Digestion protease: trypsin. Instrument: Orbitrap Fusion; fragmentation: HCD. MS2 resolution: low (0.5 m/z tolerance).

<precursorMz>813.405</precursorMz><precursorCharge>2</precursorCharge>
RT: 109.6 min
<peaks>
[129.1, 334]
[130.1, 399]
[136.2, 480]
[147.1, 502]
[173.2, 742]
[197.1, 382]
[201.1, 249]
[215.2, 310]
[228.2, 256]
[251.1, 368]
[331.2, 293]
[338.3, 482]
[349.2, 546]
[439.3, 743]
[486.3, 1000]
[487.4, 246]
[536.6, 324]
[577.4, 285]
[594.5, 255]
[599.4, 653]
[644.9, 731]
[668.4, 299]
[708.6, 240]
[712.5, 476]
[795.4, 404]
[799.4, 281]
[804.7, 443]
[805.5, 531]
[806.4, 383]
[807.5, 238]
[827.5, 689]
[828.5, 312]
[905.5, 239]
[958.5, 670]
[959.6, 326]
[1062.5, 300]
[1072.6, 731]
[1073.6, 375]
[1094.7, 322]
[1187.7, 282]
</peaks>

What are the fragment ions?
m/z 486.3: y4
m/z 439.3: b4
m/z 1072.6: y9
m/z 644.9: y11^2
m/z 827.5: y7
m/z 958.5: y8
m/z 599.4: y5
m/z 349.2: y3
m/z 147.1: y1
m/z 338.3: b3
m/z 712.5: y6
m/z 804.7: prec-18^2
m/z 197.1: a2
m/z 1073.6: y9 iso1
m/z 129.1: y1-18
m/z 959.6: y8 iso1
m/z 828.5: y7 iso1
m/z 668.4: b6
m/z 331.2: y3-18
m/z 1187.7: y10
m/z 799.4: b7
m/z 594.5: y10^2
m/z 487.4: y4 iso1

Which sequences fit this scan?
[-17.0265]-QLLTDNMDILHAMK, 0.99

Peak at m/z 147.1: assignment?
The peak at m/z 147.1 is assigned to y1, which represents the last residue (K), charge 1+.

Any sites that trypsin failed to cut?
No missed cleavages.

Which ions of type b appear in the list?
b3, b4, b6 and b7.

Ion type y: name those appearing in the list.
y1, y3, y4, y5, y6, y7, y8, y9, y10 and y11.